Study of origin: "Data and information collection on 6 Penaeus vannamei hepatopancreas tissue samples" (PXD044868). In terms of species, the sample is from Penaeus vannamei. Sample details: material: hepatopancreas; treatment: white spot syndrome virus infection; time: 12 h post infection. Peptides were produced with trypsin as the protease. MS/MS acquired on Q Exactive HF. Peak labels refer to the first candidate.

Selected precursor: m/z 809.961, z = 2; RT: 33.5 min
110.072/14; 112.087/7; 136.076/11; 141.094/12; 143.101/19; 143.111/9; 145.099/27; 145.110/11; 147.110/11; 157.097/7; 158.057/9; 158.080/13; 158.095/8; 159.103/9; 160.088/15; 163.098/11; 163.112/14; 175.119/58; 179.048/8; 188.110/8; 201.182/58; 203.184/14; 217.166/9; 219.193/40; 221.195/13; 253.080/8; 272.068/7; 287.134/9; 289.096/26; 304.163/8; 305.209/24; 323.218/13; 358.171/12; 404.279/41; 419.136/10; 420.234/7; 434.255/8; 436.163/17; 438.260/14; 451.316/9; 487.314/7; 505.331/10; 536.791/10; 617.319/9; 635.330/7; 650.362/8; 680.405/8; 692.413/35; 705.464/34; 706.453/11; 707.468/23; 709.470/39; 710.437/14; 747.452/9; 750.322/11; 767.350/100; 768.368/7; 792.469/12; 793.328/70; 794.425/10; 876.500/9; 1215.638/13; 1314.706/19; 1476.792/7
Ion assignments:
- 1215.638: y7
- 404.279: b1 +[iTRAQ8plex]-V
- 505.331: b2 +T
- 747.452: b4 +LE
- 876.500: b5 +E
- 487.314: b2-H2O
- 136.076: Y immonium
- 305.209: intact tag
Leading candidate: [iTRAQ8plex]-VTLEEK[iTRAQ8plex]EY
Posterior probability: 45%
Neutral mass: 1617.907 Da